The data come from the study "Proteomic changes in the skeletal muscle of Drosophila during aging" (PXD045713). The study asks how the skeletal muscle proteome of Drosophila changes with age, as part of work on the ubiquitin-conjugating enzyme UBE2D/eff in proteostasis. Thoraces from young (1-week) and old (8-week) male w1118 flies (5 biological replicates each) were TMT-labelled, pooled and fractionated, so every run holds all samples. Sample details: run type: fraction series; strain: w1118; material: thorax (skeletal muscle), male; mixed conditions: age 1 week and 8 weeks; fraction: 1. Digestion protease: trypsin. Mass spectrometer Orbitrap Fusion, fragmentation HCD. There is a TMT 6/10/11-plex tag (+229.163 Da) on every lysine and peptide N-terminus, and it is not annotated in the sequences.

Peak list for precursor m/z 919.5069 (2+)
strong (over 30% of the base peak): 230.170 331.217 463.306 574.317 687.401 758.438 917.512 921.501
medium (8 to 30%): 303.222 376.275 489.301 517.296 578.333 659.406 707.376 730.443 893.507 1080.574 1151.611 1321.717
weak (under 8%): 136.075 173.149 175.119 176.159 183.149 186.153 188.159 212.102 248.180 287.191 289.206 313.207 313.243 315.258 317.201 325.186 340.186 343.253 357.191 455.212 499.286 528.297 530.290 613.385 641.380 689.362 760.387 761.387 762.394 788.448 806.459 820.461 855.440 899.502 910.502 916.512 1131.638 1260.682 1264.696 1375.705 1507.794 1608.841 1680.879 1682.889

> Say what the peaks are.
| m/z | ion |
|---|---|
| 376.275 | y1+ |
| 463.306 | y2+ |
| 578.333 | y3+ |
| 707.376 | y4+ |
| 820.461 | y5+ |
| 917.512 | y6+ |
| 1080.574 | y7+ |
| 1151.611 | y8+ |
| 1264.696 | y9+ |
| 1321.717 | y10+ |
| 1507.794 | y11+ |
| 331.217 | b1+ |
| 517.296 | b2+ |
| 574.317 | b3+ |
| 687.401 | b4+ |
| 758.438 | b5+ |
| 921.501 | b6+ |
| 1131.638 | b8+ |
| 1260.682 | b9+ |
| 1375.705 | b10+ |
| 689.362 | y4-H2O+ |
| 899.502 | y6-H2O+ |
| 499.286 | b2-H2O+ |
| 303.222 | a1+ |
| 489.301 | a2+ |
| 659.406 | a4+ |
| 730.443 | a5+ |
| 893.507 | a6+ |
| 910.502 | prec-H2O++ |
| 340.186 | int PLE |
| 357.191 | int WGL |
| 455.212 | int PLED |
| 136.075 | Imm-Y |
| 230.170 | tag ion |

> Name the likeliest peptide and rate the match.
TWGLAYPLEDSK (prob. 99%)

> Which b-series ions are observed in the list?
b1, b2, b3, b4, b5, b6, b8, b9 and b10.

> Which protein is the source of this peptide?
Ankyrin 2, isoform U (Ank2, M9MRX4), residues 12670 to 12681 (shared; other genes: 1).

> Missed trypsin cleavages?
None present.